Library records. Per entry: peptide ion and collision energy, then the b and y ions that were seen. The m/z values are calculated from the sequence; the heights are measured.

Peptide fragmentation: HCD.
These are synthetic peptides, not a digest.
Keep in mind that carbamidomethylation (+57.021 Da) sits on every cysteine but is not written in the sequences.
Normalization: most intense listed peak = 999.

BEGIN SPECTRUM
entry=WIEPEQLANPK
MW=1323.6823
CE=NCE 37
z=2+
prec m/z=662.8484
# mass;RA;ion
147.113;150;y1
244.166;819;y2
300.171;539;b2
358.208;519;y3
429.246;400;y4
448.745;190;y8^2
542.330;290;y5
655.309;20;b5
670.388;260;y6
783.367;10;b6
799.431;150;y7
896.484;999;y8
1025.526;380;y9
1138.610;90;y10
END SPECTRUM

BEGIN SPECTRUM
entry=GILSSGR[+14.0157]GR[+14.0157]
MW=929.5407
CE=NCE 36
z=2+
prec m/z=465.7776
# mass;RA;ion
171.113;889;b2
189.135;999;y1
237.151;30;y4^2
246.156;200;y2
280.667;130;y5^2
284.197;220;b3
324.183;220;y6^2
371.229;50;b4
371.714;50;b8^2
380.725;490;y7^2
437.267;100;y8^2
473.294;20;y4
560.326;100;y5
647.358;340;y6
742.421;110;b8
760.442;460;y7
END SPECTRUM

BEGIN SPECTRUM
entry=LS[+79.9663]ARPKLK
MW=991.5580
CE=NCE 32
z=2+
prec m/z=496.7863
# mass;RA;ion
147.113;999;y1
260.197;340;y2
356.745;320;y6^2
440.244;50;y7^2
485.345;260;y4
641.446;60;y5
712.483;120;y6
END SPECTRUM

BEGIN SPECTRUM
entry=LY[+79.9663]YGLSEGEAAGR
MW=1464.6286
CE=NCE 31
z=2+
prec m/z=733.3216
# mass;RA;ion
175.119;90;y1
232.140;60;y2
303.178;50;y3
357.121;999;b2
374.215;100;y4
520.184;160;b3
560.279;220;y6
577.206;170;b4
689.321;180;y7
690.290;60;b5
776.353;569;y8
889.437;160;y9
946.459;569;y10
1109.522;849;y11
1352.552;130;y12
END SPECTRUM

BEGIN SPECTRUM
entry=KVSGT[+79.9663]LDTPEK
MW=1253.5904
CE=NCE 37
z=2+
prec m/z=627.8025
# mass;RA;ion
147.113;520;y1
228.171;125;b2
276.155;104;y2
315.203;42;b3
373.208;999;y3
474.256;604;y4
589.283;146;y5
702.367;146;y6
781.349;83;b7
979.450;42;b9
1027.434;146;y9
1126.503;42;y10
END SPECTRUM

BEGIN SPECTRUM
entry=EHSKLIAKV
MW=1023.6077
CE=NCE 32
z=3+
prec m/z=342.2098
# mass;RA;ion
118.086;316;y1
246.181;999;y2
267.109;899;b2
317.218;766;y3
354.141;200;b3
430.302;333;y4
454.272;117;b8^2
482.236;100;b4
543.386;133;y5
595.320;117;b5
END SPECTRUM

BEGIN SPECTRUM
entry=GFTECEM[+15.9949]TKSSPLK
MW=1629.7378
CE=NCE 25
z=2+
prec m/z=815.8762
# mass;RA;ion
147.113;250;y1
357.250;500;y3
444.282;250;y4
531.314;500;y5
598.786;500;y10^2
663.307;500;y11^2
713.831;999;y12^2
1036.534;250;y9
1196.565;500;y10
1274.503;250;b11
END SPECTRUM

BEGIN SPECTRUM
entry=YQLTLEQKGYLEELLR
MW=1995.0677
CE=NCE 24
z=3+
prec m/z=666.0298
# mass;RA;ion
175.119;20;y1
288.203;10;y2
292.129;519;b2
386.732;20;y6^2
401.287;20;y3
405.213;90;b3
506.261;30;b4
530.330;40;y4
560.822;30;y9^2
612.817;20;b10^2
624.851;40;y10^2
659.372;80;y5
669.359;10;b11^2
689.372;100;y11^2
733.880;10;b12^2
745.914;160;y12^2
748.388;10;b6
772.456;50;y6
796.438;430;y13^2
798.401;10;b13^2
852.980;999;y14^2
917.009;50;y15^2
935.520;20;y7
992.541;50;y8
1120.636;20;y9
END SPECTRUM

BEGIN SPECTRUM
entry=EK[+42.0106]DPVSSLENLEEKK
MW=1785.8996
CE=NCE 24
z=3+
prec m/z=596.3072
# mass;RA;ion
147.113;10;y1
275.208;30;y2
300.155;40;b2
415.182;20;b3
445.235;10;y7^2
501.777;20;y8^2
533.293;20;y4
545.293;40;y9^2
588.809;180;y10^2
611.304;10;b5
638.343;40;y11^2
686.870;879;y12^2
744.383;999;y13^2
760.420;50;y6
785.368;20;b7
829.436;30;y14^2
889.463;50;y7
1002.547;20;y8
1089.579;20;y9
1176.611;40;y10
END SPECTRUM

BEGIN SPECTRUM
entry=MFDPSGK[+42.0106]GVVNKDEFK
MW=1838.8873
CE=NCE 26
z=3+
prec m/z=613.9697
# mass;RA;ion
147.113;20;y1
279.116;110;b2
294.181;40;y2
394.143;110;b3
631.841;40;y11^2
666.346;10;y5
675.357;80;y12^2
723.883;999;y13^2
780.389;30;y6
781.396;749;y14^2
854.931;370;y15^2
879.457;40;y7
1035.547;50;y9
END SPECTRUM

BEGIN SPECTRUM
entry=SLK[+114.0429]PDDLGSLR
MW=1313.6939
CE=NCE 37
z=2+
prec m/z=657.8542
# mass;RA;ion
175.119;80;y1
201.123;30;b2
288.203;10;y2
432.257;30;y4
436.727;20;y8^2
443.261;300;b3
545.341;230;y5
557.796;70;y9^2
660.367;170;y6
775.394;80;y7
872.447;999;y8
1114.585;60;y9
END SPECTRUM

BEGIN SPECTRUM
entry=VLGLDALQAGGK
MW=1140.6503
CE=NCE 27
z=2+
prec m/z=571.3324
# mass;RA;ion
213.160;270;b2
261.156;30;y3
270.181;170;b3
332.193;60;y4
383.265;20;b4
436.745;20;y9^2
460.251;60;y5
498.292;20;b5
521.798;110;y11^2
573.336;70;y6
644.373;120;y7
759.400;360;y8
872.484;80;y9
929.505;999;y10
1042.589;80;y11
END SPECTRUM